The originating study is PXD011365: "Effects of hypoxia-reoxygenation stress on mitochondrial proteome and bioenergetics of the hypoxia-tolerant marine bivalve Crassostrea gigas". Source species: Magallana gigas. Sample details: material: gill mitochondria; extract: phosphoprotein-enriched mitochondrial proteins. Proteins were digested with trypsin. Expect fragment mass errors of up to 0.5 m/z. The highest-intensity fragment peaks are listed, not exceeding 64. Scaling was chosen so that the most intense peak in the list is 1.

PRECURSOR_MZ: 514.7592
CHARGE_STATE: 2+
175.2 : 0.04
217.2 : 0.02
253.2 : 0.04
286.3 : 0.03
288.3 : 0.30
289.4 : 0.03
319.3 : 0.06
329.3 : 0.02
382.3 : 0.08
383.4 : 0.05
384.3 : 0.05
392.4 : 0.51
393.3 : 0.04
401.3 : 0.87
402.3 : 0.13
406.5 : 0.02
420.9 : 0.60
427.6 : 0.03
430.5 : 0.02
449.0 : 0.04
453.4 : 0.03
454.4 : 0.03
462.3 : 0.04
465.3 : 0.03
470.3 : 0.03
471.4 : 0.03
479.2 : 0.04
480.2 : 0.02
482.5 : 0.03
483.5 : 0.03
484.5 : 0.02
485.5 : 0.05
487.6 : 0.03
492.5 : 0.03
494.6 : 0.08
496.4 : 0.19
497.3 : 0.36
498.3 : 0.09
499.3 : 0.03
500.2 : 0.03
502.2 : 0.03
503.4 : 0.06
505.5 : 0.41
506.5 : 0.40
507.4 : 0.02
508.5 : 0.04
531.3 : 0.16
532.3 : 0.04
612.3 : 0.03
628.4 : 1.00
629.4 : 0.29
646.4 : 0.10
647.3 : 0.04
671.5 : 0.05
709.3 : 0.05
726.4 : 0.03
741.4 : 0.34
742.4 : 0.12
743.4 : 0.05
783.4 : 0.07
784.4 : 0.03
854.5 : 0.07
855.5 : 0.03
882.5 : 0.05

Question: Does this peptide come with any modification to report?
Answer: No, none to report.

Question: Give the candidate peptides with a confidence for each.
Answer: REDPNELR
Reliability: 0.99

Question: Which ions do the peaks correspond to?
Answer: [(175.2, "y1"), (286.3, "b2"), (288.3, "y2"), (401.3, "b3"), (402.3, "b3+i"), (470.3, "a4"), (505.5, "prec-18^2"), (531.3, "y4"), (532.3, "y4+i"), (612.3, "b5"), (628.4, "y5"), (629.4, "y5+i"), (726.4, "y6-17"), (741.4, "b6"), (742.4, "b6+i")]

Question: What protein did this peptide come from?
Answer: Catenin alpha-2 (CGI_10024442, K1QV87), residues 910 to 917 (shared; other genes: 8).

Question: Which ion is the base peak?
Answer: Identity of m/z 628.4: y5 - the last 5 residues (PNELR), charge 1+.

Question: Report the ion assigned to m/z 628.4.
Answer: That's y5 at m/z 628.4, in other words the last 5 residues (PNELR), charge 1+.

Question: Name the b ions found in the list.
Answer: b2, b3, b5 and b6.